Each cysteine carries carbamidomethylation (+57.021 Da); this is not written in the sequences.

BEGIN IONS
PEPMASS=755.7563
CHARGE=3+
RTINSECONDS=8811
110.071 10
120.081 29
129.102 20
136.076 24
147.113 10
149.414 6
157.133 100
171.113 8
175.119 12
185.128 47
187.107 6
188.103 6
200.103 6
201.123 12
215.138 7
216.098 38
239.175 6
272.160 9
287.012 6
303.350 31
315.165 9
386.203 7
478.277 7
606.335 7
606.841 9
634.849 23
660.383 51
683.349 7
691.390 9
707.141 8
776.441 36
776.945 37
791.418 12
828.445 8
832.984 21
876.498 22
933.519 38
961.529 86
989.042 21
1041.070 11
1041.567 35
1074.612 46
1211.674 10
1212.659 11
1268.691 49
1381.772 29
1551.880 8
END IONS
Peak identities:
mz,ion
175.119,y1 +R
660.383,y5
791.418,y6 +M
961.529,y8 +GL
1074.612,y9 +I
1211.674,y10 +H
606.335,y10 2+
1268.691,y11 +G
634.849,y11 2+
1381.772,y12 +L
691.390,y12 2+
1551.880,y14 +AV
776.441,y14 2+
832.984,y15 2+ +I
876.498,y16 2+ +S
933.519,y17 2+ +N
1041.070,y19 2+ +SQ
185.128,b2 +AL
272.160,b3 +S
989.042,y18-NH3 2+
157.133,a2
171.113,AV internal
188.103,SQ-CO internal
201.123,LS internal
216.098,SQ internal
315.165,NSI internal
386.203,NSIA internal
110.071,imm. H
120.081,imm. F
606.841,y10 2+ iso1
776.945,y14 2+ iso1
Possible peptides:
  ALSQNSIAVLGHIGLMPQFLR	50%
  ALSQNSIAVLGHIGLMPQFIR	50%
Leucine and isoleucine cannot be told apart here.

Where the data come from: Recorded for this sample: organism: microbial mat metagenome (Epsilon- and Gammaproteobacteria); material: filamentous microbial biofilm; setting: shallow-water marine gas vent, about 3 m depth; extract: total protein, Laemmli buffer and urea, in-gel trypsin digest; method: label-free nanoLC-MS/MS, C18, Q Exactive HF, data-dependent acquisition. The peptides result from digestion with trypsin.